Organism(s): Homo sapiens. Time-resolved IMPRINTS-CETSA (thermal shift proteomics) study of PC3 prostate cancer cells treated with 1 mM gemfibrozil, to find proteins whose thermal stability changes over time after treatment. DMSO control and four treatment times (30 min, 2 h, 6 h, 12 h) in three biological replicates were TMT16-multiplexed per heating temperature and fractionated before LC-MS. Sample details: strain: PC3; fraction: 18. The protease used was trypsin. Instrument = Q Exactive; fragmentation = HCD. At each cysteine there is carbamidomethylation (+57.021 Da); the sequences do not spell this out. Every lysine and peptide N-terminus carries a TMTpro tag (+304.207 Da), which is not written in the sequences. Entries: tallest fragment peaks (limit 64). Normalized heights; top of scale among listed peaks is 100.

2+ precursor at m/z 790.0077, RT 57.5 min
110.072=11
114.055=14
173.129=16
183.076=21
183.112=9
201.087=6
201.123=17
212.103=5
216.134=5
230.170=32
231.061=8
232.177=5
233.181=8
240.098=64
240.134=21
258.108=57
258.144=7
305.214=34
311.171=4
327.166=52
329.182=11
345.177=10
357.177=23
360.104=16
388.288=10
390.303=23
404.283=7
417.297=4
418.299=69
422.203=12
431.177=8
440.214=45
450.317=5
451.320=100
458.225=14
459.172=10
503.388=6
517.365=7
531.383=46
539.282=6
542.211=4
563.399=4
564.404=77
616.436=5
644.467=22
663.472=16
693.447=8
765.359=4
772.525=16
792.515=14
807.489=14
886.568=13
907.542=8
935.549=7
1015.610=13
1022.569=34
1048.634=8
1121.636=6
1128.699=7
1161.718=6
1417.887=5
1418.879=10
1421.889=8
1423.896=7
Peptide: LLLQNELK (0.99)
Modifications: only the fixed ones
Chemical formula: C60[13C]14H129N13[15N]4O19
Precursor error: +0.4 ppm
Matched intensity: 43%
Cleavages seen: 7 of 7
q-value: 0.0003
Organism: Homo sapiens
Neutral mass: 1578.001 Da
Order not shown by the fragments: none
Explained peaks:
- 451.320: y1
- 564.404: y2
- 418.299: b1
- 531.383: b2
- 305.214: cleaved tag
- 390.303: a1
- 357.177: internal NEL
- 644.467: b3
- 772.525: b4
- 807.489: y4
- 1015.610: b6
- 886.568: b5
- 1048.634: y6
- 693.447: y3
- 1128.699: b7
- 935.549: y5
- 1161.718: y7
- 503.388: a2